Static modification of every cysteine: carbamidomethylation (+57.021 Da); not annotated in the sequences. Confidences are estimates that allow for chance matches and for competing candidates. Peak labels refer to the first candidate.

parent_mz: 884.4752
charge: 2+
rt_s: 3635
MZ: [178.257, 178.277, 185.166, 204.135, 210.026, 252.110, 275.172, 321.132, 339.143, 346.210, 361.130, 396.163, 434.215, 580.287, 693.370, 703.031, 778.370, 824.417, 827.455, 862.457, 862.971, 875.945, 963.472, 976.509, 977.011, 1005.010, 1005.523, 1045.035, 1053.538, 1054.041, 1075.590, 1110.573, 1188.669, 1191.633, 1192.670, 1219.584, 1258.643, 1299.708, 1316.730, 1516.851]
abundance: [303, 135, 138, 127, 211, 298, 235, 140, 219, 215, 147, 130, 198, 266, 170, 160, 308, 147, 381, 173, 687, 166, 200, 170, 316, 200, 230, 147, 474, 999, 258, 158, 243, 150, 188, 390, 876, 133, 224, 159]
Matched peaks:
y2	204.14
y3	275.17
y4	346.21
y10	1075.59
y11	1188.67
y12	1316.73
y14	1516.85
y15 2+	827.46
b2	252.11
b3	339.14
b5	580.29
b6	693.37
b7	824.42
y12-NH3	1299.71
b3-H2O	321.13
b4-H2O	434.22
Peptide call: [Carbamyl]-AHSIQIMKVEEIAAGK
Confidence in the match: 90%
Formula: C76H130N22O24S | Mass error: +0.5 ppm | Bond coverage: 10 of 15 | From protein: Large ribosomal subunit protein eL20 (Rpl18a, P62717)

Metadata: Species of origin: Mus musculus. Sample conditions: material: liver; time: adult; extract: 80S ribosome (monosome) proteins. Peptides were generated by digestion with trypsin. Mass spectrometer: Orbitrap Fusion Lumos. Fragmentation method: HCD.